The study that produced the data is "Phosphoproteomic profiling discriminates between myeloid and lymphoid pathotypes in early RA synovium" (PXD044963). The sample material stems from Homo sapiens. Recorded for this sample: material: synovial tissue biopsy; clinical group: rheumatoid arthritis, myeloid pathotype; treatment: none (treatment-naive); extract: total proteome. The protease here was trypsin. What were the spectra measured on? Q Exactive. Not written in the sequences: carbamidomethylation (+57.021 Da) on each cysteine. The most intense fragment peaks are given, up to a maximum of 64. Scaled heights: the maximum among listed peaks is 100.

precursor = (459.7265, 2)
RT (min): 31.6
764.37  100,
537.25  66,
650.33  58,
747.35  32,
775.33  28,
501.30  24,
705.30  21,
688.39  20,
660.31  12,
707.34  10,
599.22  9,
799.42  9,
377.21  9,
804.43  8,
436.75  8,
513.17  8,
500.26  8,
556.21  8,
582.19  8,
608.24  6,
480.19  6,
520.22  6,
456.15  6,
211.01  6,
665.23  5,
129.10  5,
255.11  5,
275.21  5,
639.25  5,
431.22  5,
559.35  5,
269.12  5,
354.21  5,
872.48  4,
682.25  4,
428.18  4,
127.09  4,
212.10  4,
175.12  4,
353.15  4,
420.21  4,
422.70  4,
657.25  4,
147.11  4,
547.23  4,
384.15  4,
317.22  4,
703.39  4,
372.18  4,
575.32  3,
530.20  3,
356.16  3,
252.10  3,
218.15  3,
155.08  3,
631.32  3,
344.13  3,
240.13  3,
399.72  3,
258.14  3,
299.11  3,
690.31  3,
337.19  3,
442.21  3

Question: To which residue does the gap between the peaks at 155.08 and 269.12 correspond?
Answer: Subtraction gives 114.04, which matches the residue mass of asparagine (N) (114.04).

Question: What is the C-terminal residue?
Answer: The residue is arginine (R).

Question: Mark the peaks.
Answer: 175.12: y1, 377.21: y3, 537.25: y4, 650.33: y5, 764.37: y6, 431.22: y7(2+), 155.08: b2, 269.12: b3, 520.22: y4-NH3, 747.35: y6-NH3, 422.70: y7-NH3(2+), 252.10: b3-NH3, 127.09: a2, 212.10: internal-PN

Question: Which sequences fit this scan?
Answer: GPNICTTR (0.99)